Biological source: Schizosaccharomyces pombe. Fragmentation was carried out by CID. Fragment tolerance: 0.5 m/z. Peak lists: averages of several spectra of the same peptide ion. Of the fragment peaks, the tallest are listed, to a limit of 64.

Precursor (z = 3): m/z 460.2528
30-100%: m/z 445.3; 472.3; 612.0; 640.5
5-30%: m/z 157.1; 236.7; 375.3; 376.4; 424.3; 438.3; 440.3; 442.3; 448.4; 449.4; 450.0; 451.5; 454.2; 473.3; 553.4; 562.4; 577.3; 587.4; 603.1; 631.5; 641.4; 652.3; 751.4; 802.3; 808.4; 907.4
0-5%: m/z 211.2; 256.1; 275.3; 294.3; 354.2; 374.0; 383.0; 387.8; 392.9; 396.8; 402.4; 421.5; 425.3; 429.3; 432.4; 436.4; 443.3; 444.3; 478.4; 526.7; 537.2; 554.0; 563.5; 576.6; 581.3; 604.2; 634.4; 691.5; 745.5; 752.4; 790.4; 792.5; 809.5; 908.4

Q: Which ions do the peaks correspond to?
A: 472.3 y4; 236.7 y4^2; 587.4 y5; 745.5 y7; 802.3 y8; 562.4 y11^2; 612.0 y12^2; 640.5 y13^2; 256.1 b3; 577.3 b6; 634.4 b7; 691.5 b8; 792.5 b9; 396.8 b9^2; 907.4 b10; 631.5 y13-H2O^2; 445.3 b10-H2O^2; 454.2 b10^2 or y4-H2O; 603.1 b13^2 or y12-H2O^2; 473.3 y4 13C; 908.4 b10 13C

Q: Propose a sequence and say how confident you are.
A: VGVAHIGGTDPSLR (prob. 0.99)

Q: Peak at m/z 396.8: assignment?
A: You are looking at b9^2 at m/z 396.8, which corresponds to the first 9 residues (VGVAHIGGT), charge 2+.

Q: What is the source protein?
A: 4-nitrophenylphosphatase (pho2, Q00472), residues 121 to 134.

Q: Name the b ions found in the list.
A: b3, b6, b7, b8, b9 and b10.

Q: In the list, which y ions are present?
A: y4, y5, y7, y8, y11, y12 and y13.